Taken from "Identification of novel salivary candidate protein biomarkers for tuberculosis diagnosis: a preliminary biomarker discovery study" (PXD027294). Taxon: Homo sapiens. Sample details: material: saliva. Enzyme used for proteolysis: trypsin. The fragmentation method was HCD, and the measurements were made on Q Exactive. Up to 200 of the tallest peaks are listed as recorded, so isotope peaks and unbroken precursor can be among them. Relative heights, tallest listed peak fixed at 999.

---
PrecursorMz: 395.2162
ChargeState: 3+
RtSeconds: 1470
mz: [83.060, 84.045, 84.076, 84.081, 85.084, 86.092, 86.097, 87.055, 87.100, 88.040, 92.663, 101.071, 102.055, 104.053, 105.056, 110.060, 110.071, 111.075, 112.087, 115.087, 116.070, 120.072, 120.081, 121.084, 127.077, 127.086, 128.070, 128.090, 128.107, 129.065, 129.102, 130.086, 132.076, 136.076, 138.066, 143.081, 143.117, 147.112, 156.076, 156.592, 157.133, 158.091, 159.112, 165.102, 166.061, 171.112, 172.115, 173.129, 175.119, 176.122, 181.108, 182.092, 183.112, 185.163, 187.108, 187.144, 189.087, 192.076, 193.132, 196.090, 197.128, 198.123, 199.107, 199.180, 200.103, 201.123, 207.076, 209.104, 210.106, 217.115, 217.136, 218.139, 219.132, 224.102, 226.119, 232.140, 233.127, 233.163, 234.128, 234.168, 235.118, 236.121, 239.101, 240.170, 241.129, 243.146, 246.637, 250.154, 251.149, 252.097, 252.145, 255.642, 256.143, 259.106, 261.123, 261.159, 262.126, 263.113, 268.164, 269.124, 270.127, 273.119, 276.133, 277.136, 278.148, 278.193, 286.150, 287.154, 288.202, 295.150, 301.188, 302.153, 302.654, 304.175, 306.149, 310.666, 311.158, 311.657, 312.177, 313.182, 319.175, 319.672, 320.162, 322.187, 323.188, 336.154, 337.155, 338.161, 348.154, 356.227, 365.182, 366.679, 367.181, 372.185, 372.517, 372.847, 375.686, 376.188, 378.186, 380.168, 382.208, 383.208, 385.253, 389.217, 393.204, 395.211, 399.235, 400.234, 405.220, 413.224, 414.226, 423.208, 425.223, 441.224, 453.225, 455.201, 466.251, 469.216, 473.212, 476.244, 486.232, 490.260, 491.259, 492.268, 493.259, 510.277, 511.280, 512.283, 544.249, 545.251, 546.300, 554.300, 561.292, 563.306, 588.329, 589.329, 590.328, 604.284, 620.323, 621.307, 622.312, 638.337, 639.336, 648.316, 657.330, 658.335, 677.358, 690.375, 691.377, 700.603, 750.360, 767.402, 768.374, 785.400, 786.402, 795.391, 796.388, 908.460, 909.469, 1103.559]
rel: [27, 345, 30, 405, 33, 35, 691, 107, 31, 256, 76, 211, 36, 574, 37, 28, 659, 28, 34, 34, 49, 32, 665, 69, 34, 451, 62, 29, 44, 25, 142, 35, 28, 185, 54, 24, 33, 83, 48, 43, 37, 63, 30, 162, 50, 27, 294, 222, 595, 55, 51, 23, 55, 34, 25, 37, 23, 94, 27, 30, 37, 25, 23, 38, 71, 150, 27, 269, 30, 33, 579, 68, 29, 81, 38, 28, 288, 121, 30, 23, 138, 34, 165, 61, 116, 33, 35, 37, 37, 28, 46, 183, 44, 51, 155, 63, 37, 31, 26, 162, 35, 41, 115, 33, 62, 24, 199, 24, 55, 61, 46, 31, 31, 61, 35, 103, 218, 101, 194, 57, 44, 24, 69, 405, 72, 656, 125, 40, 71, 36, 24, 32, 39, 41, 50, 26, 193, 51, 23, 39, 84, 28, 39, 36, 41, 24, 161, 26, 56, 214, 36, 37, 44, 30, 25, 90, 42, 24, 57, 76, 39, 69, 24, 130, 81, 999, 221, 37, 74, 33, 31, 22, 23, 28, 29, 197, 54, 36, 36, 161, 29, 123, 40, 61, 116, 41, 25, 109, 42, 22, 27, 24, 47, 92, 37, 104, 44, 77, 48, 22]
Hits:
* NK[Carbamyl]LFQPTHR, 0.75
* [Carbamyl]-NKLFQPTHR, 0.15
Annotation for the first candidate:
m/z 175.119: y1
m/z 312.177: y2
m/z 156.592: y2(2+)
m/z 413.224: y3
m/z 510.277: y4
m/z 255.642: y4(2+)
m/z 638.337: y5
m/z 319.672: y5(2+)
m/z 785.400: y6
m/z 393.204: y6(2+)
m/z 286.150: b2
m/z 399.235: b3
m/z 546.300: b4
m/z 158.091: y1-NH3
m/z 295.150: y2-NH3
m/z 395.211: y3-H2O
m/z 492.268: y4-H2O
m/z 246.637: y4-H2O(2+)
m/z 620.323: y5-H2O
m/z 621.307: y5-NH3
m/z 310.666: y5-H2O(2+)
m/z 311.158: y5-NH3(2+)
m/z 768.374: y6-NH3
m/z 269.124: b2-NH3
m/z 382.208: b3-NH3
m/z 657.330: b5-NH3
m/z 87.055: a1
m/z 389.217: internal-LFQ
m/z 84.045: imm Q-NH3
m/z 86.097: imm L/I
m/z 101.071: imm Q
m/z 110.071: imm H
m/z 112.087: imm R-NH3
m/z 120.081: imm F
m/z 87.100: imm L/I iso1
m/z 111.075: imm H iso1
m/z 121.084: imm F iso1
m/z 176.122: y1 iso1
m/z 256.143: y4(2+) iso1
m/z 270.127: b2-NH3 iso1
m/z 287.154: b2 iso1
m/z 311.657: y5-NH3(2+) iso1
m/z 313.182: y2 iso1
m/z 383.208: b3-NH3 iso1
m/z 414.226: y3 iso1
m/z 511.280: y4 iso1
m/z 512.283: y4 iso2
m/z 622.312: y5-NH3 iso1
m/z 639.336: y5 iso1
m/z 658.335: b5-NH3 iso1
m/z 786.402: y6 iso1